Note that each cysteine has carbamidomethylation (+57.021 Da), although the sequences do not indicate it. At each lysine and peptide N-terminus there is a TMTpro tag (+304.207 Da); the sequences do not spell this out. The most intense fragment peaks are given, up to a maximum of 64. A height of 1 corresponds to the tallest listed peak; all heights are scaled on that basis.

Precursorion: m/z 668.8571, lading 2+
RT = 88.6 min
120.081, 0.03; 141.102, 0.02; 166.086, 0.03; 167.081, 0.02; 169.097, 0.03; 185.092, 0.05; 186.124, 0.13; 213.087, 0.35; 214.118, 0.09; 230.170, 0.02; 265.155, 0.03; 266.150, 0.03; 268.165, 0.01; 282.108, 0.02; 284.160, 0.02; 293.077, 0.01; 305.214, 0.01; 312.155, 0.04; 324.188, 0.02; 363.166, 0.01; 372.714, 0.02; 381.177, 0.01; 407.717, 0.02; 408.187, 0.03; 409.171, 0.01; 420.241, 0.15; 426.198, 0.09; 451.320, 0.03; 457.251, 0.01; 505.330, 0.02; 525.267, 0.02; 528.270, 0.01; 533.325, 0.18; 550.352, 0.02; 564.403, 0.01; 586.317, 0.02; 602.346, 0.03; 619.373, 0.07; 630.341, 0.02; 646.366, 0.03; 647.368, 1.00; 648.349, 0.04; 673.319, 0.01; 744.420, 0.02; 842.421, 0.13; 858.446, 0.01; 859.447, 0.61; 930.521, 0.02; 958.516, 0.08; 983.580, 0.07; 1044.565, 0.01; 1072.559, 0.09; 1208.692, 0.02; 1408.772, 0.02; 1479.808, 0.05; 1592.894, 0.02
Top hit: DLNPDVNVF
ID confidence: very high
Calculated mass: 1335.6995 Da
Mass error: +0.1 ppm
Cleavages seen: 8 of 8
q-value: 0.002
From protein: V-type proton ATPase 116 kDa subunit a 1 (Atp6v0a1, P25286)
Residues: 39-47
Taxon: Rattus norvegicus
Neutral mass: 1335.700 Da
Stretches of unproven order: none
Fragment annotation: 166.09 [y1]; 265.16 [y2]; 420.24 [b1]; 533.33 [b2]; 647.37 [b3]; 744.42 [b4]; 859.45 [b5]; 958.52 [b6]; 1072.56 [b7]; 673.32 [y6-NH3]; 630.34 [b3-NH3]; 842.42 [b5-NH3]; 505.33 [a2]; 619.37 [a3]; 930.52 [a6]; 1044.57 [a7]; 185.09 [internal PD-CO]; 186.12 [internal VN-CO]; 213.09 [internal PD]; 214.12 [internal VN]; 312.16 [internal PDV]; 426.20 [internal NPDV]; 525.27 [internal PDVNV]; 120.08 [Imm-F]; 305.21 [whole tag]

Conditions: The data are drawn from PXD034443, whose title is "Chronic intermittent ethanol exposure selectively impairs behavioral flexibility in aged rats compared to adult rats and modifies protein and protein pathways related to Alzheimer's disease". Sample source (organism): Rattus norvegicus. Experimental condition: material: hippocampus; time: young adult (8 weeks old at start); tmt mix: ethanol gavage and water gavage rats; fraction: 17. The enzyme used for digestion was trypsin. The mass spectrometer was Q Exactive HF.